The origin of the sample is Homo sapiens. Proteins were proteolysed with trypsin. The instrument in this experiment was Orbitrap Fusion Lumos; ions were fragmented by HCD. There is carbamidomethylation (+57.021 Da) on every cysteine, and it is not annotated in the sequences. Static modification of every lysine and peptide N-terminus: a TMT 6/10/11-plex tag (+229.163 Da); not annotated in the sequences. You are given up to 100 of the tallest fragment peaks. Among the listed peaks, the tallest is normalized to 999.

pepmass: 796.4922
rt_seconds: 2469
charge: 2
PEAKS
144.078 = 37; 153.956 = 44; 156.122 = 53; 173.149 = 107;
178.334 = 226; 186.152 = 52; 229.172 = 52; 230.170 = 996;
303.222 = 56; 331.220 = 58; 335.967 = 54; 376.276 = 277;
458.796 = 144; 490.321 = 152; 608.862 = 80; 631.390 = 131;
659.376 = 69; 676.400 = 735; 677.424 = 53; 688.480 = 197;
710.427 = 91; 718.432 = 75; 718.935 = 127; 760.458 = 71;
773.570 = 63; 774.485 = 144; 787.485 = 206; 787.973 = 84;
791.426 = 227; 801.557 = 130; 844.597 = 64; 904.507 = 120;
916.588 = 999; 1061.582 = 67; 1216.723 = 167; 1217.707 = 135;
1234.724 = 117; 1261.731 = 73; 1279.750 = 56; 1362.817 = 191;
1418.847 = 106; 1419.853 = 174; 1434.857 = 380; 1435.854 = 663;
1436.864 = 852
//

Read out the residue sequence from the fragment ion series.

A neutral mass of 1590.970 Da follows from the precursor at m/z 796.4922 with charge 2+.

With water plus a proton (19.018) as the starting point, the y ladder from the C-terminus reads:
y1 376.276: +357.258 = K(+229.16)
y2 490.321: +114.045 = N
y3 676.400: +186.079 = W
y4 791.426: +115.026 = D
y5 904.507: +113.081 = L/I
MH+ minus the last y ion: 687.47 = possibly K(+229.16) + T, after taking off the terminal +229.16 (order not shown)

The b series goes from the N-terminus, and its starting value is a proton (1.007):
b1 331.220: +330.213 = T with the terminal +229.16
b2 688.480: +357.260 = K(+229.16)
b3 801.557: +113.077 = L/I
b4 916.588: +115.031 = D
b6 1216.723: +300.135 = possibly H + Y, or N + W (order not shown)
(MH+ - H2O) less the final b ion: 357.24 = K(+229.16)

Result: TKIDWNK, 1590.970 Da (calculated). The steps do not tell L from I, so the letters chosen there are not shown by the ladders.

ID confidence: 99%
Annotation: 230.170: tag ion | 303.222: a1 | 331.220: b1 | 376.276: y1 | 458.796: b4^2 | 490.321: y2 | 608.862: b6^2 | 631.390: y6^2 | 659.376: y3-17 | 676.400: y3 | 688.480: b2 | 773.570: a3 | 787.485: precursor-18^2 | 787.973: precursor-17^2 | 791.426: y4 | 801.557: b3 | 904.507: y5 | 916.588: b4 | 1216.723: b6